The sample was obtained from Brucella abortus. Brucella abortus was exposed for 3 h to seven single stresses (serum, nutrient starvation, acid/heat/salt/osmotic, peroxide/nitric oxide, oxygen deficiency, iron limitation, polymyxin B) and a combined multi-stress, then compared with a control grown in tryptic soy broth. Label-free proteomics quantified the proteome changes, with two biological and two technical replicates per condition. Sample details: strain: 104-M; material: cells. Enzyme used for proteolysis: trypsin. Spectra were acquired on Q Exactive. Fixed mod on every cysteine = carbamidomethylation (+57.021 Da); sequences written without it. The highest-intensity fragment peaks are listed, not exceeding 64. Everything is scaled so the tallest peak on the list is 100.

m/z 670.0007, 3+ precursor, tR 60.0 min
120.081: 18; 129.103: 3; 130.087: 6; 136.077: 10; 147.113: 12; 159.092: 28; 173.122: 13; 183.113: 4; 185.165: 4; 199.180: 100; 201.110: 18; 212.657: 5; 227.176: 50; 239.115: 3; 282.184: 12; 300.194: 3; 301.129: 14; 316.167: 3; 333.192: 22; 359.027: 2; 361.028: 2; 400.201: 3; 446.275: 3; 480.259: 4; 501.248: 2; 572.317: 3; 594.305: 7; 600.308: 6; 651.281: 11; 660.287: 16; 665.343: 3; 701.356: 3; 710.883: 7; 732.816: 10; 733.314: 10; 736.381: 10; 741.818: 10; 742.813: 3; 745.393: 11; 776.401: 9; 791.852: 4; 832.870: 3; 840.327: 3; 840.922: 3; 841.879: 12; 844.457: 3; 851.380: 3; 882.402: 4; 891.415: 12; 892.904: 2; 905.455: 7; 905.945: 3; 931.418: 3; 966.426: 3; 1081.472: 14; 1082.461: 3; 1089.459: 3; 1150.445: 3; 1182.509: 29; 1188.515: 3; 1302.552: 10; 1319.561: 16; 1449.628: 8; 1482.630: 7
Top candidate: LLVTVYHTDDDAANFWK
Confidence: confident
Chemical formula: C93H134N22O28; Matched intensity: 77%; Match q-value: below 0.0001
Ions assigned:
- 147.113: y1
- 333.192: y2
- 480.259: y3
- 594.305: y4
- 665.343: y5
- 736.381: y6
- 966.426: y8
- 1081.472: y9
- 1182.509: y10
- 1319.561: y11
- 660.287: y11^2+
- 1482.630: y12
- 741.818: y12^2+
- 841.879: y14^2+
- 891.415: y15^2+
- 227.176: b2
- 129.103: y1-18
- 130.087: y1-17
- 316.167: y2-17
- 1302.552: y11-17
- 651.281: y11-18^2+
- 732.816: y12-18^2+
- 733.314: y12-17^2+
- 832.870: y14-18^2+
- 882.402: y15-18^2+
- 199.180: a2
- 239.115: internal HT
- 282.184: internal VTV-18
- 300.194: internal VTV
- 301.129: internal YH
- 400.201: internal VYH
- 501.248: internal TVYH
- 120.081: imm. F
- 136.077: imm. Y
- 159.092: imm. W